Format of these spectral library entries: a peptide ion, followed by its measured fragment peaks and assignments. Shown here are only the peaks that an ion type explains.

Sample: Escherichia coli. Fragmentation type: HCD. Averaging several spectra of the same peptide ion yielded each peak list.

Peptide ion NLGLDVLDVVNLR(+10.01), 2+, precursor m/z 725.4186
```
185.127 67 y1
200.139 100 a2
211.107 41 b2-NH3
228.134 94 b2
268.128 17 b3-NH3
285.155 33 b3
286.139 23 int(GLD)
298.211 11 y2
313.186 12 int(VVN)
395.226 9 y3-NH3
412.254 14 y3
511.322 14 y4
610.390 65 y5
838.501 34 y7
937.569 25 y8
1052.594 28 y9
1222.700 21 y11
```
Conf.: 0.99

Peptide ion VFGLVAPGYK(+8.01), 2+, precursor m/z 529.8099
```
120.081 100 immonium F
127.087 3 int(PG-CO)
136.076 16 immonium Y
137.116 11 y1-H2O
141.102 2 int(AP-CO)
155.081 17 int(PG)
155.127 9 y1
169.097 3 int(AP)
177.102 2 int(FG-CO)
185.165 2 int(LV-CO)
205.097 6 int(FG)
213.159 1 int(LV)
219.149 27 a2
226.118 4 int(APG)
247.144 9 b2
268.165 1 int(VAP)
270.181 8 int(GLV)
300.180 2 y2-H2O
304.165 9 b3
318.144 12 int(PGY)
318.191 11 y2
341.218 1 int(GLVA)
375.211 11 y3
389.182 2 int(APGY)
454.253 3 y4-H2O
472.264 53 y4
543.301 12 y5
642.370 3 y6
812.474 3 y8
```
Conf.: 0.99

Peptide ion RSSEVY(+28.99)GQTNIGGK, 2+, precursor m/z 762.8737
```
129.102 68 y1-H2O
130.087 40 y1-NH3
136.075 24 immonium Y
147.113 51 y1
186.124 14 y2-H2O
204.135 45 y2
243.146 6 y3-H2O
261.156 100 y3
374.238 36 y4
471.253 7 y5-NH3
488.279 14 y5
559.283 12 b5
589.327 10 y6
753.858 8 p-H2O²⁺
774.420 8 y8
1019.435 8 b9-H2O
1151.504 20 b10
1263.579 10 y12-H2O
```
Conf.: 0.99

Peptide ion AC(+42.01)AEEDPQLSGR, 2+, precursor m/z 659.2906
```
102.055 5 immonium E
175.119 16 y1
232.140 11 y2
319.173 17 y3
432.255 8 y4
657.369 100 y6
772.393 22 y7
901.435 28 y8
1030.481 34 y9
1101.517 50 y10
```
Conf.: 0.99